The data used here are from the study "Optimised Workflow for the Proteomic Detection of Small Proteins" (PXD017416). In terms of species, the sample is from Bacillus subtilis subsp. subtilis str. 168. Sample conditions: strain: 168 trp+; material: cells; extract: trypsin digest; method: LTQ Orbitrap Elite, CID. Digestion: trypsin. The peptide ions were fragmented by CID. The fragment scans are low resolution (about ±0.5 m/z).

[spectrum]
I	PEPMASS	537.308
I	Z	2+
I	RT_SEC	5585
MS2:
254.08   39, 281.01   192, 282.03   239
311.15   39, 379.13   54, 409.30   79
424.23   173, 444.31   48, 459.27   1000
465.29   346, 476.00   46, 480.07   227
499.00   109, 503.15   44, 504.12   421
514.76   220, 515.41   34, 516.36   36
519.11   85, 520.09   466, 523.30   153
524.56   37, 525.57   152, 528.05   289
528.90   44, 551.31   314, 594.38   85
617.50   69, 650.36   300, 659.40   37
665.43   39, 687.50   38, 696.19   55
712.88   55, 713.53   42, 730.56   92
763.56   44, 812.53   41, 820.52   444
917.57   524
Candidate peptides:
1) [Carbamidomethyl]-VPGLVAAFSR	0.85
Modified residues: carbamidomethylation on the N-terminus | Chemical formula: C49H80N14O13 | Theoretical neutral mass: 1072.6029 Da | Matched intensity: 48% | Backbone bonds with an ion: 8 of 9 | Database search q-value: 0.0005 | Protein match: Citrate synthase 2 (citZ, P39120) | Order not shown by the fragments: S9-R10
Annotation:
ion	m/z
b2	254.08
b3	311.15
y3	409.30
b4	424.23
y9^2+	459.27
b5	523.30
y5	551.31
b6	594.38
y6	650.36
b7	665.43
y7	763.56
b8	812.53
y8	820.52
y9	917.57